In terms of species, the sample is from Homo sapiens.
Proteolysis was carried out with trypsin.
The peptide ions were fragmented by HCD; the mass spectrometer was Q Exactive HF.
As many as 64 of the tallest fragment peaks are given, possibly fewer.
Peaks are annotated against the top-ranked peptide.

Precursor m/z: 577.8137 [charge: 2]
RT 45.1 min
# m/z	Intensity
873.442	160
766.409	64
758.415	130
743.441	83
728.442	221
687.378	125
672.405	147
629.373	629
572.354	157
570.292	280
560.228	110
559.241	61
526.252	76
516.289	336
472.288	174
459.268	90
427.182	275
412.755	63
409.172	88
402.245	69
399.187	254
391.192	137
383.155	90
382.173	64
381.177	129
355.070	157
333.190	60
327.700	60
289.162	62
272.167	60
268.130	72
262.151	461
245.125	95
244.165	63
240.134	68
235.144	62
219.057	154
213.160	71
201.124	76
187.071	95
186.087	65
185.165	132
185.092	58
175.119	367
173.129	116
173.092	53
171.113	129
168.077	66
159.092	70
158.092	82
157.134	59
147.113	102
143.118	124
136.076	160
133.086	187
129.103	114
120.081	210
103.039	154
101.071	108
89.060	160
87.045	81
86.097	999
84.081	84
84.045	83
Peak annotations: a1 84.045, Imm-L/I 86.097, Imm-Q 101.071, y1-NH3 158.092, y1 175.119, y2 289.162, a4 399.187, y3 402.245, b4-H2O 409.172, y7-NH3++ 412.755, b4 427.182, y4 516.289, b5 526.252, y5 629.373, y6 728.442
Best candidate: (pyro)-QDSLVINLNR (0.99)
Modifications: cyclisation to pyroglutamate on the N-terminus | Precursor mass error: +3.2 ppm | Explained intensity: 40% | Cleavages seen: 6 of 9 | Protein: FACT complex subunit SPT16 (SUPT16H, Q9Y5B9) | Protein positions: 648-657 | Organism: Homo sapiens | Observed mass: 1153.613 Da